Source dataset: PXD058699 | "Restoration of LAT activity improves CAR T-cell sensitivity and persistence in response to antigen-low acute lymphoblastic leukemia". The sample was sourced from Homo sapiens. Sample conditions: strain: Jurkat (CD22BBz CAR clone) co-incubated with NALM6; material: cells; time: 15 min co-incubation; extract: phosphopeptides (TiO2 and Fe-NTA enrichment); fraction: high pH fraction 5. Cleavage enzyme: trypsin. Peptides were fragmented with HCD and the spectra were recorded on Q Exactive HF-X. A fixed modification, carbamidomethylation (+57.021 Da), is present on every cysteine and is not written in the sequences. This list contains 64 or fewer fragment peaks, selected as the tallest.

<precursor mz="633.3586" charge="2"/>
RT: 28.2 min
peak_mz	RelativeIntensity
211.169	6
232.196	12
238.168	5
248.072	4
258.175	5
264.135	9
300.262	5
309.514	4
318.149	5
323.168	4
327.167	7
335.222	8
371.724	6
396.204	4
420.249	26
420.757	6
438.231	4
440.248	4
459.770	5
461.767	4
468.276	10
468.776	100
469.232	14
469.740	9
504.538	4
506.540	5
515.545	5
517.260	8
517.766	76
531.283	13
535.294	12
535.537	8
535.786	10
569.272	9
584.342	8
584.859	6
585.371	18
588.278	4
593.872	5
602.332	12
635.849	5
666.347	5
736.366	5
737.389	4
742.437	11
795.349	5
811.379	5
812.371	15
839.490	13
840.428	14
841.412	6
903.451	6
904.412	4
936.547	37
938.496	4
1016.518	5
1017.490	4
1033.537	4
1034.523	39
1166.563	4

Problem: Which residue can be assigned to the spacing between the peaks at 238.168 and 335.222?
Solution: Difference 97.054, in line with proline (P) (residue mass 97.053).

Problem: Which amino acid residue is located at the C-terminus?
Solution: Lysine, written K.

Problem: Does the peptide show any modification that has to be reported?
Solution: Yes, the peptide bears a SILAC label on K2, phosphorylation on S8 and a SILAC label on K11.

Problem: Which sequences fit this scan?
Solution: VK(+4)PPPQIS(ph)PSK(+4) (high, 98%)

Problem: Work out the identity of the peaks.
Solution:
- 232.196: b2
- 238.168: y2
- 335.222: y3
- 371.724: y7-H3PO4 2+
- 420.249: y8-H3PO4 2+
- 468.776: y9-H3PO4 2+
- 469.232: y8 2+
- 517.766: y9 2+
- 742.437: y7-H3PO4
- 839.490: y8-H3PO4
- 840.428: y7
- 936.547: y9-H3PO4
- 1016.518: y9-H2O
- 1017.490: y9-NH3
- 1034.523: y9

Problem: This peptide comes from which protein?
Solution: BCAS3 microtubule associated cell migration factor (BCAS3, Q9H6U6), residues 563 to 573.